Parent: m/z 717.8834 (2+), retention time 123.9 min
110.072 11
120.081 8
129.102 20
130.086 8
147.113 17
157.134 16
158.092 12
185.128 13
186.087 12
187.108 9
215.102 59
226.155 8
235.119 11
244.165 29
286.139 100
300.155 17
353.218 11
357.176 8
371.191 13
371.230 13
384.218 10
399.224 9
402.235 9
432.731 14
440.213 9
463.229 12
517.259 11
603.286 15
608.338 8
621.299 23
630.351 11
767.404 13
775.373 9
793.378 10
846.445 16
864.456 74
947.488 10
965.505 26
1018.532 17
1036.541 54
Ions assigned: Imm-H 110.07; y1-18 129.10; y1-17 130.09; y1 147.11; internal-AI-28 157.13; internal-AI 185.13; a2 187.11; b2 215.10; y2-18 226.16; internal-PH 235.12; y2 244.17; b3 286.14; internal-DAI 300.16; internal-DAIA 371.19; a4 371.23; b4 399.22; y4 402.24; y8(2+) 432.73; internal-PHLD 463.23; y5 517.26; internal-PHLDGT 621.30; y6 630.35; y7 767.40; y8-18 846.45; y8 864.46; y9-18 947.49; y9 965.51; y10-18 1018.53; y10 1036.54
Best candidate: VDAIATPHLDGTPK
Posterior probability: 99%
Formula: C63H103N17O21; Theoretical neutral mass: 1433.7514 Da; Precursor error: +0.6 ppm; Intensity explained: 85%; Bond coverage: 11 of 13; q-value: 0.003; From protein: Large ribosomal subunit protein bL12m (mrpl12, X1WHQ5); Location: 43-56; Species: Danio rerio; Observed mass: 1433.752 Da; Specificity: one end was not made by the enzyme; Order not shown by the fragments: V1-D2, G11-T12

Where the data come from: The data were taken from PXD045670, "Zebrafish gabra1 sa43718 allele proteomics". Species sampled: Danio rerio. Conditions of this sample: material: whole brain homogenate. Proteolytic enzyme: trypsin. MS used: Q Exactive.